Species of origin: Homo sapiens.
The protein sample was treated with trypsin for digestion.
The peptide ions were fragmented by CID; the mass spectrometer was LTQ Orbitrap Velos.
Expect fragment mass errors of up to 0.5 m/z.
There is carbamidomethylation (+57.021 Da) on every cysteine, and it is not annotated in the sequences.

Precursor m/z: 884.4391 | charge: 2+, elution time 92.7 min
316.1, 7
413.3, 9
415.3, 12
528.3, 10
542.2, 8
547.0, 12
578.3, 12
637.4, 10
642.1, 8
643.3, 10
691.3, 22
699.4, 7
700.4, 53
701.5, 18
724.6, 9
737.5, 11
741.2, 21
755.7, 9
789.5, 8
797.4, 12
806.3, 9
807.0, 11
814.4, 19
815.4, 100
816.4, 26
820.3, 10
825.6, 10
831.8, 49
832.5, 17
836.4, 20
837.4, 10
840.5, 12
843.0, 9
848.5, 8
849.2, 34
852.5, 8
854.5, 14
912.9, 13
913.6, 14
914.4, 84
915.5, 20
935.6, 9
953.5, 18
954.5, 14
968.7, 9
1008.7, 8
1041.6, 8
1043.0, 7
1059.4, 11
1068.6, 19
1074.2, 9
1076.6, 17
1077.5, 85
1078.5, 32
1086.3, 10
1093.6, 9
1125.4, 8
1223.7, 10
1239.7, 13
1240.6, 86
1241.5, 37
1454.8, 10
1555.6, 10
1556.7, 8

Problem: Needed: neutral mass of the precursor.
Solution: 1766.864 Da = 2 × (m/z − 1.00728).

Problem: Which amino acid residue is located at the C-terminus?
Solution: That is arginine (R).

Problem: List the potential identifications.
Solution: VITDVYYVDGTEVER[Label:13C(6)15N(4)]
Probability: 99%

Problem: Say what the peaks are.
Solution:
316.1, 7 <n/a>
413.3, 9 <y3>
415.3, 12 <n/a>
528.3, 10 <b5>
542.2, 8 <y4>
547.0, 12 <n/a>
578.3, 12 <n/a>
637.4, 10 <n/a>
642.1, 8 <n/a>
643.3, 10 <y5>
691.3, 22 <b6>
699.4, 7 <n/a>
700.4, 53 <y6>
701.5, 18 <y6 M+1>
724.6, 9 <n/a>
737.5, 11 <n/a>
741.2, 21 <n/a>
755.7, 9 <n/a>
789.5, 8 <n/a>
797.4, 12 <n/a>
806.3, 9 <n/a>
807.0, 11 <n/a>
814.4, 19 <n/a>
815.4, 100 <y7>
816.4, 26 <y7 M+1>
820.3, 10 <n/a>
825.6, 10 <n/a>
831.8, 49 <n/a>
832.5, 17 <n/a>
836.4, 20 <b7-H2O>
837.4, 10 <b7-H2O M+1>
840.5, 12 <n/a>
843.0, 9 <n/a>
848.5, 8 <n/a>
849.2, 34 <n/a>
852.5, 8 <n/a>
854.5, 14 <b7>
912.9, 13 <n/a>
913.6, 14 <n/a>
914.4, 84 <y8>
915.5, 20 <y8 M+1>
935.6, 9 <n/a>
953.5, 18 <b8>
954.5, 14 <b8 M+1>
968.7, 9 <n/a>
1008.7, 8 <n/a>
1041.6, 8 <n/a>
1043.0, 7 <n/a>
1059.4, 11 <n/a>
1068.6, 19 <b9>
1074.2, 9 <n/a>
1076.6, 17 <n/a>
1077.5, 85 <y9>
1078.5, 32 <y9 M+1>
1086.3, 10 <n/a>
1093.6, 9 <n/a>
1125.4, 8 <b10>
1223.7, 10 <n/a>
1239.7, 13 <n/a>
1240.6, 86 <y10>
1241.5, 37 <y10 M+1>
1454.8, 10 <b13 or y12>
1555.6, 10 <y13>
1556.7, 8 <y13 M+1>

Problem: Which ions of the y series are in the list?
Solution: y3, y4, y5, y6, y7, y8, y9, y10 and y13.